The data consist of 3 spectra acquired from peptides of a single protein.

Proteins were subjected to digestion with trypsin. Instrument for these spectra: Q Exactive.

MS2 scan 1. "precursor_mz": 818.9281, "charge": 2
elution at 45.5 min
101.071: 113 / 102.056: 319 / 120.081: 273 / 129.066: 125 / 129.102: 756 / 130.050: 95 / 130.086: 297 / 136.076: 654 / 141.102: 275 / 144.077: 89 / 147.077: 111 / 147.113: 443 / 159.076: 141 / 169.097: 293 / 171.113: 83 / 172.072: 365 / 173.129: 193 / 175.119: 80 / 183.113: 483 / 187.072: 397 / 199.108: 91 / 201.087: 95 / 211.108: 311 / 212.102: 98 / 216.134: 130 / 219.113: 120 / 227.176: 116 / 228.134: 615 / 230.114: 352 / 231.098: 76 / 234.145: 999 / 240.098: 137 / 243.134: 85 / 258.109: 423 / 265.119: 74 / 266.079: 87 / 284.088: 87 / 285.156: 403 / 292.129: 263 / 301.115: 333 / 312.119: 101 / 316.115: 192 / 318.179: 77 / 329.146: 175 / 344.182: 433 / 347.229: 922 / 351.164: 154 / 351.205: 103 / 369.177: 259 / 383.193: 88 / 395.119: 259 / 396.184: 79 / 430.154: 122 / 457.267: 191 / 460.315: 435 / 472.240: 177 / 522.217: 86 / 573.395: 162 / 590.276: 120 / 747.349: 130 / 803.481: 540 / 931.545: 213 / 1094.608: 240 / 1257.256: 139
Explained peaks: y2 234.15; y3 347.23; y1-18 129.10; Y immonium 136.08; b2 228.13; y7 803.48; y1 147.11; y4 460.32; int TEL 344.18; b3 285.16; int GE 187.07; int NG 172.07; int QT 230.11; int NGE 301.12; E immonium 102.06; b2-17 211.11; y1-17 130.09; int YQ 292.13; y9 1094.61; y8 931.55; int GEE 316.12; y8-18^2 457.27; int QTEL 472.24; y5 573.40; int GE-28 159.08; y2-18 216.13; int NGEE 430.15; int LI 227.18; Q immonium 101.07; int QT-18 212.10; int NG-28 144.08; int EYQT 522.22; int EL 243.13; b4-18 396.18; int TE 231.10
Rank 1: LNGEEYQTELIISK 0.99

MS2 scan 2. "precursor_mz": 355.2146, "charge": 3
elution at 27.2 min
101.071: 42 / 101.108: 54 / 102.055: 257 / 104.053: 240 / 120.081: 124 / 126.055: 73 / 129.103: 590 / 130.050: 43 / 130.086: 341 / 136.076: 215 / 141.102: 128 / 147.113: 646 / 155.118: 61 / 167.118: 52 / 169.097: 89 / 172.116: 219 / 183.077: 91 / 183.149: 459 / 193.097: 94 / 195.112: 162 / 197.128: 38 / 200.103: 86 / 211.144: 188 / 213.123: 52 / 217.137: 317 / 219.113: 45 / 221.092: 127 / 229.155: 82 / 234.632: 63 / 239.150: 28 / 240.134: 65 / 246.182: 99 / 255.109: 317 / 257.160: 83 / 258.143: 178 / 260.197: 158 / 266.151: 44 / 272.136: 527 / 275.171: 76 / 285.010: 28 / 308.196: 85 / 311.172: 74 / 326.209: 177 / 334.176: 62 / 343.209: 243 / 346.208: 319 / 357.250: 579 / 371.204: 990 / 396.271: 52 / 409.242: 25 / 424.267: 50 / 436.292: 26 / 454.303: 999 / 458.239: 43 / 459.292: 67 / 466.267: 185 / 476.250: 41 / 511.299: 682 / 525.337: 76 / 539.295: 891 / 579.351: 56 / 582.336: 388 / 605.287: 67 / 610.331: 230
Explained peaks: y4 454.30; b3 371.20; b5 539.30; a5 511.30; y1 147.11; y1-18 129.10; y3 357.25; b2 272.14; int PI-28 183.15; a6 582.34; y1-17 130.09; b2-17 255.11; a3 343.21; b6 610.33; int PI 211.14; int PP 195.11; y2 260.20; int PA-28 141.10; int PA 169.10; int PPI 308.20; y5 525.34; int PAA 240.13; b4^2 234.63; y6-17 579.35; K immonium 101.11; int PP-28 167.12; int RVPA 424.27; int APP 266.15; int VP 197.13; y4-18 436.29
Rank 1: DRVPAAPPIK 0.99

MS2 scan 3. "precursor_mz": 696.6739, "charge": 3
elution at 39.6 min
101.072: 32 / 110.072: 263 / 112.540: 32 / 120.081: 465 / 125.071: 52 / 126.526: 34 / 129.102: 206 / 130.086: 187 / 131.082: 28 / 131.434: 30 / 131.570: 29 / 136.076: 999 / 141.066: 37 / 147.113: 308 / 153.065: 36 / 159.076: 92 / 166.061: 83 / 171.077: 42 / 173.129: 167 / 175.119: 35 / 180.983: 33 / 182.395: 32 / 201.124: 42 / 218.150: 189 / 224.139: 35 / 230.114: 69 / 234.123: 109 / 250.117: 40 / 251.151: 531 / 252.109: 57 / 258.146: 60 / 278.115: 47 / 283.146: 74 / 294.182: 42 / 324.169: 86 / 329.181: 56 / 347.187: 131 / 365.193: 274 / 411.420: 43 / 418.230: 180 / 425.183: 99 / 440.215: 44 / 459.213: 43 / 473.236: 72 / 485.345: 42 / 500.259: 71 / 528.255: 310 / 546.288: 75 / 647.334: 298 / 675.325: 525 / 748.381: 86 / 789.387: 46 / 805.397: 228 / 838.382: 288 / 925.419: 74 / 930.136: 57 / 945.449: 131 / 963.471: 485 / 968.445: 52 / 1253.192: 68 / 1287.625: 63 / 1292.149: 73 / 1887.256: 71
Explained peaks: Y immonium 136.08; b2 251.15; b5 675.33; y10 963.47; F immonium 120.08; b4 528.26; y1 147.11; y6 647.33; b6 838.38; b3 365.19; H immonium 110.07; y8 805.40; y1-18 129.10; y2 218.15; y1-17 130.09; y4 418.23; y10-18 945.45; y3 347.19; int NYF 425.18; int GT 159.08; y6^2 324.17; y7 748.38; y5 546.29; b7 925.42; y10-18^2 473.24; a4 500.26; int TQ 230.11; int TVG 258.15; int HN 252.11; y3-18 329.18; int NY 278.12; y2-17 201.12; int NY-28 250.12; int GT-18 141.07; Q immonium 101.07; int GT-28 131.08
Rank 1: LHNYFYSTVGTGTTQAEAK 0.99

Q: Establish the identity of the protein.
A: Betaine reductase complex component B subunitgamma (TPE_0062, S5ZRD6, Treponema pedis).

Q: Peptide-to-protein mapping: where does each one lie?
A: LNGEEYQTELIISK (197-210), DRVPAAPPIK (212-221), LHNYFYSTVGTGTTQAEAK (306-324).

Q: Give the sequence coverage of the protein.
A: 12% of the protein: 43 of 347 residues.